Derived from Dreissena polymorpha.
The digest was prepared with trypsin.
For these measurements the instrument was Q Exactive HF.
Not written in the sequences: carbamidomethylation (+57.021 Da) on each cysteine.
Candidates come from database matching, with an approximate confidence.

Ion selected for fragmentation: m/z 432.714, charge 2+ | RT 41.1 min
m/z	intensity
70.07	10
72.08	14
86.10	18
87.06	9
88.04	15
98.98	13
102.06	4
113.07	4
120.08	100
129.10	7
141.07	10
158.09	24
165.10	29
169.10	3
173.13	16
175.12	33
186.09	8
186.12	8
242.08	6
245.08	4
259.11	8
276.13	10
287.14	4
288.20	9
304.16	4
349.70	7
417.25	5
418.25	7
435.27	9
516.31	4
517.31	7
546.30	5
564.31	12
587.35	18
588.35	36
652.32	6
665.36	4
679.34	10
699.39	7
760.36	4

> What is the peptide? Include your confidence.
NADEFLR (99%)

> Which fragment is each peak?
y1 at 175.12, y2 at 288.20, y3 at 435.27, y4 at 564.31, y5 at 679.34, b2 at 186.09, y4-H2O at 546.30, a1 at 87.06, a2 at 158.09, DE internal at 245.08, imm L/I at 86.10, imm D at 88.04, imm E at 102.06, imm F at 120.08

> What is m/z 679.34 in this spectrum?
The annotation at m/z 679.34 is y5, which stands for the last 5 residues (DEFLR), charge 1+.

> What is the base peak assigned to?
That peak, m/z 120.08, is imm F: the immonium ion of phenylalanine.